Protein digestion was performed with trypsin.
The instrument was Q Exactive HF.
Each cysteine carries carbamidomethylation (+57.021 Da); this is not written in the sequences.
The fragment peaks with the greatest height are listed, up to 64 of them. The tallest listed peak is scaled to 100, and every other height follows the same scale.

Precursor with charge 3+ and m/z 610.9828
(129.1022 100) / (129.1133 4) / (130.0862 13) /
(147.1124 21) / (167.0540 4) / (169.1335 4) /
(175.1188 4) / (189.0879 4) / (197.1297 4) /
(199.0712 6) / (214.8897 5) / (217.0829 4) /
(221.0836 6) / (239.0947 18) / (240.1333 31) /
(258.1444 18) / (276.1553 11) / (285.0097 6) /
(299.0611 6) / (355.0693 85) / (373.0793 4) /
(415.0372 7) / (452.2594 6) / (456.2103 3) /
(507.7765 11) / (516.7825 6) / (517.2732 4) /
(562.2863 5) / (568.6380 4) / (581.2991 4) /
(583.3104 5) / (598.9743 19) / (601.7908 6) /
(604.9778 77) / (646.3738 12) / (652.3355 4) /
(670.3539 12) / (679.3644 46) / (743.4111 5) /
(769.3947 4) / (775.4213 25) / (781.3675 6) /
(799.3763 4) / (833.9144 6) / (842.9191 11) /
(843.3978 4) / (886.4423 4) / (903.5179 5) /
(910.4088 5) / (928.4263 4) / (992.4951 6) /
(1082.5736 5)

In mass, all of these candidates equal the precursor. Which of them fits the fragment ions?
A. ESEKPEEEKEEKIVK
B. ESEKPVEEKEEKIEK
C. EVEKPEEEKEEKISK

Answer: B (ESEKPVEEKEEKIEK). Looking at matched b and y ions, we get 5 for A, 15 for B and 3 for C.

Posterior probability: 99%
Fragment matches: 129.1022 (y1-18), 130.0862 (y1-17), 147.1124 (y1), 169.1335 (PV-28 internal), 189.0879 (a2), 197.1297 (PV internal), 199.0712 (b2-18), 217.0829 (b2), 258.1444 (y2-18), 276.1553 (y2), 452.2594 (y7^2), 456.2103 (b4-18), 507.7765 (y8-18^2), 516.7825 (y8^2), 581.2991 (y9^2), 583.3104 (PVEEK internal), 604.9778 (precursor-18^3), 646.3738 (y5), 652.3355 (b6-18), 670.3539 (b6), 679.3644 (y11^2), 743.4111 (y12^2), 769.3947 (b13-18^2), 775.4213 (y6), 781.3675 (b7-18), 799.3763 (b7), 833.9144 (b14-18^2), 842.9191 (b14^2), 903.5179 (y7), 910.4088 (b8-18), 928.4263 (b8)